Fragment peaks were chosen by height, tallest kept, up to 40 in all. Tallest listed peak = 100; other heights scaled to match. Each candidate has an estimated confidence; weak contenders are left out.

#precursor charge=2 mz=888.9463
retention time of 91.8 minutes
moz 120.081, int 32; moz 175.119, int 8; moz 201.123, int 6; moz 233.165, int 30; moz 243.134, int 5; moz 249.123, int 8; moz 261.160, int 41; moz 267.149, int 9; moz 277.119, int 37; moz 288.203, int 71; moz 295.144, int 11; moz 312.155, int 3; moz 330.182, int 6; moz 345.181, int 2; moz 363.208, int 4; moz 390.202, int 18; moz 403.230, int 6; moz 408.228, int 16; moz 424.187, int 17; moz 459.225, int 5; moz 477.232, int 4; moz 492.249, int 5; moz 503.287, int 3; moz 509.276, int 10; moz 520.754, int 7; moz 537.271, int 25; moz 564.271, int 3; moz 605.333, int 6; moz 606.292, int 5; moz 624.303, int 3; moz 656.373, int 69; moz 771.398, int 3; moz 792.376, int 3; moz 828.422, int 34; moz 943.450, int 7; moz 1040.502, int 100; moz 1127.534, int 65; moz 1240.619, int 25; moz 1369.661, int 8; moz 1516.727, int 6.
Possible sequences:
1. LFFELSPDGDGPVDLR, near certain, 99%
PTMs: none
Theoretical neutral mass: 1775.8730 Da
Share of listed intensity explained: 94%
Bond coverage: 12 of 15
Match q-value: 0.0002
From protein: Glucans biosynthesis protein G (THSYN_12895, A0A2K8U856)
Location: 496-511
Protein's organism: Candidatus Thiodictyon
Precursor neutral mass: 1775.878 Da
Order not fixed by the main ion series: L1-F2, G11-V13
Identified fragments:
ion	m/z
y10	1040.50
y2	288.20
y6	656.37
y11	1127.53
b2	261.16
internal FE	277.12
y8	828.42
immonium F	120.08
a2	233.17
y12	1240.62
b4	537.27
internal FEL	390.20
internal FFE	424.19
b3	408.23
internal FF	295.14
a4	509.28
internal FF-CO	267.15
y13	1369.66
y1	175.12
internal FE-CO	249.12
y10^2	520.75
y9	943.45
y3	403.23
internal LS	201.12
y14	1516.73
internal EL	243.13
internal FELS	477.23
internal PVD	312.16
y11^2	564.27
y7	771.40

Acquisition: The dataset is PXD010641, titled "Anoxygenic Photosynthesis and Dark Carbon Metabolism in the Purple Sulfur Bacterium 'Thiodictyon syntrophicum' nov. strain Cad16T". Source species: Candidatus Thiodictyon syntrophicum str. Cad16. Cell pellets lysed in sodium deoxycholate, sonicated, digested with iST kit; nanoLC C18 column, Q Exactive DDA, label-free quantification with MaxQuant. Sample conditions: strain: Cad16T; genome: GCA_002813775.1; material: cells from in situ dialysis bag culture; medium: autotrophic Pfennig's medium II; setting: Lake Cadagno chemocline, in situ. enzyme=trypsin. Data were collected with HCD fragmentation on Q Exactive.